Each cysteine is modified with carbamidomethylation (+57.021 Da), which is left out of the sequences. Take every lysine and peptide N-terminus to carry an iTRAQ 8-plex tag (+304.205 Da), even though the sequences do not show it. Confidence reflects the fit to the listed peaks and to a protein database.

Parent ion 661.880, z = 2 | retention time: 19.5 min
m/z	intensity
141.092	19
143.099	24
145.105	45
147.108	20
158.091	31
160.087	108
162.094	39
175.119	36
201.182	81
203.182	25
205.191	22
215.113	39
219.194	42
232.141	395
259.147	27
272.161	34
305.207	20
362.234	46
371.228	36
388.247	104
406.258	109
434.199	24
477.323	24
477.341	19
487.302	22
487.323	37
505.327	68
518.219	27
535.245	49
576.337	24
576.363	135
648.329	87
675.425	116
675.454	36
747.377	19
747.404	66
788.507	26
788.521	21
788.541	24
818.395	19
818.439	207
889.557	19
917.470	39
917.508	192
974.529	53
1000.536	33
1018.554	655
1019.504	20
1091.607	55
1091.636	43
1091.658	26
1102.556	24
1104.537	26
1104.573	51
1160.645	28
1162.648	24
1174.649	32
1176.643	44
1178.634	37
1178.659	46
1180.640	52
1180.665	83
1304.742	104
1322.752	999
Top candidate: TVAVITSDGR (very strong)
PTMs: only the fixed ones | Formula: C49[13C]7H99N16[15N]O19 | Matched intensity: 54% | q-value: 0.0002 | Protein match: U6 snRNA-associated Sm-like protein LSm8 (Lsm8, Q6ZWM4) | Position in protein: 12-21 | Species: Mus musculus | Neutral mass: 1321.745 Da | Order not fixed by the main ion series: S7-D8
Fragment ions:
1322.752	precursor
232.141	y2
818.439	y8
917.508	y9
576.363	b3
675.425	b4
406.258	b1
648.329	y6
505.327	b2
747.404	y7
535.245	y5
1091.636	b8
215.113	y2-17
487.323	b2-18
175.119	y1
158.091	y1-17
518.219	y5-17
434.199	y4
788.521	b5
477.341	a2
889.557	b6

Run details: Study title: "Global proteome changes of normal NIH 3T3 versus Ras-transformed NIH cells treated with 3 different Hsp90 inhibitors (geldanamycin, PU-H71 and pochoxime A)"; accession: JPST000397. Taxon: Mus musculus. Experimental condition: material: cultured fibroblast cells; time: 24 h treatment; medium: DMEM with 10% fetal bovine serum; mixed in run: normal NIH-3T3 and Ras-transformed NIH-3T3 cells treated with vehicle (DMSO), geldanamycin, PU-H71 or pochoxime A. The protein sample was treated with trypsin for digestion. Instrument used: TripleTOF 5600.